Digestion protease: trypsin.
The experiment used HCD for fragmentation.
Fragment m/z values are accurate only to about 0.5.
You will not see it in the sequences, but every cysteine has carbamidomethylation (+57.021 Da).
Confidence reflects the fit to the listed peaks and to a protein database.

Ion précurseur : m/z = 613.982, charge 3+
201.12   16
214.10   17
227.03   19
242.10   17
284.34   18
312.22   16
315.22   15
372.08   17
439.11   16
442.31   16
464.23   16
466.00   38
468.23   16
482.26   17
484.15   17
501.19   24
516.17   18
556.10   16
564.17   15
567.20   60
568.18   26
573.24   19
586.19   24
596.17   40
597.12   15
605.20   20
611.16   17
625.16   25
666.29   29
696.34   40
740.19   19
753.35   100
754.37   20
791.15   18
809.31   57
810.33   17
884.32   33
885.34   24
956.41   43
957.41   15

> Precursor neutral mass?
Using (m/z − 1.00728) × 3, the mass is 1838.924 Da.

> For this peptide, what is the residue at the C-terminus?
Lysine, K.

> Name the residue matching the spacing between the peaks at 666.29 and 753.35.
The residue mass of serine (S) is 87.03, which matches the gap of 87.06.

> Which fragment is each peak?
a3 = 214.10; b3 = 242.10; y4²⁺ = 284.34; y3 = 466.00; y8²⁺ = 516.17; y4 = 567.20; y4 13C = 568.18; y9²⁺ = 573.24; y5 = 666.29; b7 = 696.34; y6 = 753.35; y6 13C = 754.37; b8 = 809.31; b8 13C = 810.33; y7 = 884.32; y7 13C = 885.34; b9 = 956.41; b9 13C = 957.41

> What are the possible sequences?
AGLMHADIFMSVTYRK
Match confidence: secure, 99%

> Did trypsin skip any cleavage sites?
Yes, 1; the enzyme did not cut after R15.

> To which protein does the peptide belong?
GTP cyclohydrolase FolE2 (folE2, P94398), residues 150 to 165.

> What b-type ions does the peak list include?
b3, b7, b8 and b9.

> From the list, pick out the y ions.
y3, y4, y5, y6, y7, y8 and y9.